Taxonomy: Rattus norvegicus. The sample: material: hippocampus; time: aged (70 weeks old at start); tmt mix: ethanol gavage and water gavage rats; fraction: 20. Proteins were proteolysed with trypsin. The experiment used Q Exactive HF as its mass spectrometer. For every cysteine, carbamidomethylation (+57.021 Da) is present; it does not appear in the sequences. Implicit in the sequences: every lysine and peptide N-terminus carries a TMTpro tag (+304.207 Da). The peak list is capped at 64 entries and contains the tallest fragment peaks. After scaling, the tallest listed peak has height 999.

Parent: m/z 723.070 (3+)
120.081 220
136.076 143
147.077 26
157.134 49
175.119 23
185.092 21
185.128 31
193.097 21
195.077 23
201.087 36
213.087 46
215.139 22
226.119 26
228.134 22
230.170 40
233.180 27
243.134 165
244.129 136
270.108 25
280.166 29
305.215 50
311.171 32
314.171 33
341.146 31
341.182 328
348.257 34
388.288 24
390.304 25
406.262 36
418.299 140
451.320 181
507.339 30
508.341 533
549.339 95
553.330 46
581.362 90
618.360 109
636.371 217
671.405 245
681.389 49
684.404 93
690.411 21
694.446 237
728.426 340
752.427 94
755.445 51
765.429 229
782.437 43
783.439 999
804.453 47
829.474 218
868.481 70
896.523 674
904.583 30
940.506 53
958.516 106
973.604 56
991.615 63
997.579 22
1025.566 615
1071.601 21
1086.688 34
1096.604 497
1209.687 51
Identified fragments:
mz,ion
120.081,immonium F
136.076,immonium Y
157.134,int. AL-CO
185.128,int. AL
201.087,int. EA
215.139,int. LE-CO
243.134,int. LE
305.215,cleaved tag
314.171,int. LEA
390.304,a1
418.299,b1
451.320,y1
508.341,y2
549.339,b2
618.360,b3-H2O
636.371,b3
671.405,y3
728.426,y4
755.445,a4
765.429,b4-H2O
783.439,b4
829.474,y5
896.523,b5
940.506,y6-H2O
958.516,y6
1025.566,b6
1071.601,y7
1096.604,b7
1209.687,b8
Leading candidate: LMSFLEALETGYGK (prob. 99%)
Mods: only the fixed ones
Molecular formula: C87[13C]14H161N17[15N]4O28S
Theoretical neutral mass: 2166.1892 Da
Share of listed intensity explained: 76%
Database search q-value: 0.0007
Source protein: Dual specificity calcium/calmodulin-dependent 3',5'-cyclic nucleotide phosphodiesterase 1B (Pde1b, Q01066)
Taxon: Rattus norvegicus
Neutral mass: 2166.188 Da
Specificity: one end was not made by the enzyme